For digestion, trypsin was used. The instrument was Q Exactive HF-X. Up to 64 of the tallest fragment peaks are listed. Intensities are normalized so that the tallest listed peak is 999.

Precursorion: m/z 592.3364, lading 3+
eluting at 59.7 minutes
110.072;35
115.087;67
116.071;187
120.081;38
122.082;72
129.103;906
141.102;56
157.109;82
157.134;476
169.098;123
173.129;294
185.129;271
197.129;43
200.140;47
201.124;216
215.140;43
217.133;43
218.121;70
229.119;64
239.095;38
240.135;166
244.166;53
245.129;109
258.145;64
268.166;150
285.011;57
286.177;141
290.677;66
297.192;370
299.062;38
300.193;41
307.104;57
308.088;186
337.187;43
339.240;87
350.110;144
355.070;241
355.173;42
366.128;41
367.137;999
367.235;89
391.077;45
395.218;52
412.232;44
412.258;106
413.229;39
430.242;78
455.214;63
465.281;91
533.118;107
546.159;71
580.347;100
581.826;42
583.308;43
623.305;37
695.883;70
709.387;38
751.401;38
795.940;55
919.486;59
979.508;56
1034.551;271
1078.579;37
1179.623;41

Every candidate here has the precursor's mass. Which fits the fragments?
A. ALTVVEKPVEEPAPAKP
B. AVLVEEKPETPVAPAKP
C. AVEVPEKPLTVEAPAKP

A, peptide ALTVVEKPVEEPAPAKP. Matches among the b and y ions: 12 for A, 3 for B and 3 for C.

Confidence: almost certain, 99%
Peaks accounted for:
* 116.071 = y1
* 157.134 = a2
* 185.129 = b2
* 240.135 = internal APA
* 244.166 = y2
* 268.166 = b3-H2O
* 286.177 = b3
* 290.677 = y6++
* 297.192 = y3-H2O
* 300.193 = internal TVV
* 337.187 = internal PAPA
* 367.235 = b4-H2O
* 412.258 = y4
* 455.214 = internal PVEE
* 465.281 = internal PAPAK
* 580.347 = y6
* 581.826 = y11++
* 623.305 = internal PVEEPA
* 695.883 = y13++
* 709.387 = y7
* 795.940 = y15++
* 919.486 = y9-H2O
* 1034.551 = y10